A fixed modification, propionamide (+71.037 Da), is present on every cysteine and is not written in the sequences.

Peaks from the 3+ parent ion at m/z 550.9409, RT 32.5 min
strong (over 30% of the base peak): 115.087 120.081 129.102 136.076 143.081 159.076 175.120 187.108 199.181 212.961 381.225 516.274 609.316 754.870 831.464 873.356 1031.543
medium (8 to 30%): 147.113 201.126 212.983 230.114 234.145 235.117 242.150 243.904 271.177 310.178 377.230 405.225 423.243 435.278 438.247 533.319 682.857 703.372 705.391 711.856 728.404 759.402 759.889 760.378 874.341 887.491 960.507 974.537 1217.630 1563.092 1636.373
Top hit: AASGFN(deam)AAEDAQTLRK
Confidence: 95%
Close rivals: -
PTMs: deamidation on N6
Chemical formula: C69H111N21O26
Theoretical neutral mass: 1649.8009 Da
Precursor mass error: -0.0 ppm
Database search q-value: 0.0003
Taxon: Bos taurus
Precursor neutral mass: 1649.801 Da
Residues whose order the peaks leave open: N6-A7, D10-R15
Ions assigned: 115.087 is a2; 120.081 is imm. F; 129.102 is y1-18; 143.081 is b2; 147.113 is y1; 159.076 is int(AS); 230.114 is b3; 516.274 is y9(2+); 609.316 is y11(2+); 682.857 is y12(2+); 754.870 is y14(2+); 831.464 is y7; 960.507 is y8; 1031.543 is y9; 1217.630 is y11

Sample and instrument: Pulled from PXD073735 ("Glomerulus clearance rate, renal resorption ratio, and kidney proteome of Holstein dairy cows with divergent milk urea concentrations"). The sample analysed here came from Bos taurus. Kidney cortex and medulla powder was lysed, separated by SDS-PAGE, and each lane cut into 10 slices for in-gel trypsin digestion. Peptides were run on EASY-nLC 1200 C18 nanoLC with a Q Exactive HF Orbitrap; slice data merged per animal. Sample conditions: strain: German Holstein; material: kidney cortex and medulla; medium: total mixed ration, 15% crude protein. The digesting enzyme was trypsin. Note that the instrument was Q Exactive HF.